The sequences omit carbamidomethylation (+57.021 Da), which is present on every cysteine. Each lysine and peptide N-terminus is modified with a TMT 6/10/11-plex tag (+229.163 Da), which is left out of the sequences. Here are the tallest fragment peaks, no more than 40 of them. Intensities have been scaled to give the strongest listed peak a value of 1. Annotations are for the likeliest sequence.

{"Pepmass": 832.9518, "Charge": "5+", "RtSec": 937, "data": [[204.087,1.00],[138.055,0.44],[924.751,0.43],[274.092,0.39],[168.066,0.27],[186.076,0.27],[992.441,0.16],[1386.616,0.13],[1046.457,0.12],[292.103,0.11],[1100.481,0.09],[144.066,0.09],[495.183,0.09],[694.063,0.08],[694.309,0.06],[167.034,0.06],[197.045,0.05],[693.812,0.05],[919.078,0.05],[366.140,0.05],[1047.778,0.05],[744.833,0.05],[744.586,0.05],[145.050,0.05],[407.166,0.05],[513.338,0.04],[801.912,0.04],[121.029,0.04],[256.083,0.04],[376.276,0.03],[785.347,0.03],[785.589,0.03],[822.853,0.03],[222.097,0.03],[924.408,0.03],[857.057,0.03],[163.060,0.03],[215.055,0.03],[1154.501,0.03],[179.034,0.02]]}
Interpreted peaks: 138.06 -> HexNAc fragment | 144.07 -> HexNAc fragment | 168.07 -> HexNAc-2H2O | 186.08 -> HexNAc-H2O | 204.09 -> HexNAc | 274.09 -> NeuAc-H2O | 292.10 -> NeuAc | 366.14 -> HexHexNAc | 376.28 -> y1 | 513.34 -> y2 | 693.81 -> Y1++++ | 694.06 -> Y1++++ 13C | 694.31 -> Y1++++ 13C2 | 744.59 -> Y2++++ | 744.83 -> Y2++++ 13C | 822.85 -> y10++ | 857.06 -> Y0+++ | 924.75 -> Y1+++ | 992.44 -> Y2+++ | 1046.46 -> Y3+++ | 1100.48 -> Y4+++ | 1154.50 -> Y5+++ | 1386.62 -> Y1++
Top hit: VEN(+1589.57)HTDCHCSTCYYHK isolated at M+2, very likely, 90%
Mods: an N-glycan of composition HexNAc4Hex3NeuAc1 on N3; Molecular formula: C163[13C]8H262N34[15N]2O77S3; Calculated mass: 4157.7064 Da; Intensity explained: 85%; Bonds covered: 3 of 15; Source protein: Glycoprotein hormones alpha chain (Cga, P11962); Protein's organism: Rattus norvegicus; Order not shown by the fragments: V1-D6, C7-Y14

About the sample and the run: The sample was prepared from Rattus norvegicus. Experimental condition: material: adenohypophysis; multiplexed conditions: negative control and GnRH (gonadorelin) treated. The peptides result from digestion with trypsin. Spectra from Q Exactive HF, fragmentation method HCD.